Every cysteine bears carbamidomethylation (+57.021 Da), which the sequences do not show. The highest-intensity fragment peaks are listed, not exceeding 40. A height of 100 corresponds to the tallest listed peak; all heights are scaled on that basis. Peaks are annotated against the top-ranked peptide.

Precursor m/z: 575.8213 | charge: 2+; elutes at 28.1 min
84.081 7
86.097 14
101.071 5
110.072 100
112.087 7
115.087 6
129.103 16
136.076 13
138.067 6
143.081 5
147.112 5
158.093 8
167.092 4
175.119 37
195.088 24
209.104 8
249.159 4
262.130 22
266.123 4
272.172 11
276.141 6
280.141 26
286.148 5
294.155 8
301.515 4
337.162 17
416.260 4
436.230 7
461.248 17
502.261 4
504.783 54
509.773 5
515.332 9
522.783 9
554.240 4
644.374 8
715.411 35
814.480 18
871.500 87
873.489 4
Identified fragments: 175.119: y1 +R, 416.260: y3 +LQ, 515.332: y4 +V, 644.374: y5 +E, 715.411: y6 +A, 814.480: y7 +V, 871.500: y8 +G, 504.783: y9^2 +H, 143.081: b2 +AA, 280.141: b3 +H, 337.162: b4 +G, 436.230: b5 +V, 158.093: y1-17, 286.148: y2-17, 262.130: b3-18, 115.087: a2, 167.092: int(HG-28), 195.088: int(HG), 209.104: int(AH), 266.123: int(AHG), 294.155: int(HGV), 86.097: immonium L/I, 101.071: immonium Q, 110.072: immonium H, 112.087: immonium R-17
Possible sequences:
#1 AAHGVAEVLQR (99%)
Mods: none
Elemental formula: C49H83N17O15
Precursor mass error: +2.3 ppm
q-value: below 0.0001
Measured neutral mass: 1149.628 Da
Residues whose order the peaks leave open: L9-Q10

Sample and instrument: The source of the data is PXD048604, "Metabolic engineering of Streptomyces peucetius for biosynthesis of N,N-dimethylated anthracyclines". In terms of species, the sample is from Streptomyces peucetius subsp. caesius. Protease: trypsin. Mass spectrometer: Q Exactive HF. Fragmentation method: HCD.